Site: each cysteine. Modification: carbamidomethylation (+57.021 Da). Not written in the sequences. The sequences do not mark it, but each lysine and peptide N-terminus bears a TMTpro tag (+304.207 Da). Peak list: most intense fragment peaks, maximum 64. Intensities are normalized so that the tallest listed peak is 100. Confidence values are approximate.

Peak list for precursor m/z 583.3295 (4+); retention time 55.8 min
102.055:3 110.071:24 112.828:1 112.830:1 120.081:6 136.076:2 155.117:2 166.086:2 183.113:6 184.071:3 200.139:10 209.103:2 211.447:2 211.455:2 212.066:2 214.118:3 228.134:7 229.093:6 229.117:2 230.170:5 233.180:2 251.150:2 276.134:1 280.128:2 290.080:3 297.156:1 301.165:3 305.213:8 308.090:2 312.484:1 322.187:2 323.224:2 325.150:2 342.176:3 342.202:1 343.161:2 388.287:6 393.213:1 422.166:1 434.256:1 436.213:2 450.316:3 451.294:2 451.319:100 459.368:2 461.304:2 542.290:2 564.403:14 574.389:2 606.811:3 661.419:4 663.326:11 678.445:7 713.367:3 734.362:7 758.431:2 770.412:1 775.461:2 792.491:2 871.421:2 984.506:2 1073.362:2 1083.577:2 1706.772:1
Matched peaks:
102.055  imm(E)
110.071  imm(H)
200.139  NL-CO internal
209.103  AH internal
214.118  VN internal
228.134  NL internal
229.093  NN internal
229.117  VE internal
251.150  HL internal
305.213  intact tag
322.187  AHL internal
325.150  EVN-H2O internal
342.176  NLN internal
342.202  LVE internal
343.161  EVN internal
434.256  b1
436.213  b5++
451.319  y1
542.290  b7++
564.403  y2
606.811  b8++
661.419  y3-NH3
663.326  b3
678.445  y3
713.367  b10++
734.362  b4
775.461  y4-NH3
792.491  y4
871.421  b5
984.506  b6
1083.577  b7
Likeliest peptide: ENDAHLVEVNLNNIK, 0.99
Modifications: only the fixed ones
Calculated mass: 2329.2887 Da
Precursor mass error: +0.1 ppm
Bond coverage: 12 of 14
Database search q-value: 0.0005
Protein match: Tropomodulin-3 (TMOD3, Q9NYL9)
Measured neutral mass: 2329.289 Da
Order taken from the database: N2-D3, V9-N10

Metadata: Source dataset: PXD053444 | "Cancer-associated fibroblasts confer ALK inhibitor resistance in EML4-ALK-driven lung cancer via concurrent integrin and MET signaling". Sample origin: Homo sapiens. The protease used was trypsin. Mass spectrometer: Q Exactive. Fragmentation method: HCD.